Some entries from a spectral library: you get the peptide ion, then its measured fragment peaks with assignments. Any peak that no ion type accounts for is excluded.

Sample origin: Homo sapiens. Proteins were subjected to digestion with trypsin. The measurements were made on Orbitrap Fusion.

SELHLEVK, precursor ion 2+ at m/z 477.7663
110.072|50 = Imm-H
129.102|100 = y1-H2O+
130.086|44 = y1-NH3+
147.113|69 = y1+
189.088|64 = a2+
215.139|21 = int EL-CO
217.083|67 = b2+
243.135|17 = int EL
246.182|55 = y2+
251.151|39 = int LH
313.188|14 = y5++
357.215|14 = y3-H2O+
362.184|20 = int ELH-H2O
369.731|27 = y6++
375.229|14 = y3+
380.195|16 = int ELH
439.234|15 = a4+
467.230|28 = b4+
488.313|32 = y4+
580.310|14 = b5+
625.370|46 = y5+
709.356|40 = b6+
738.455|41 = y6+
Match probability: 99%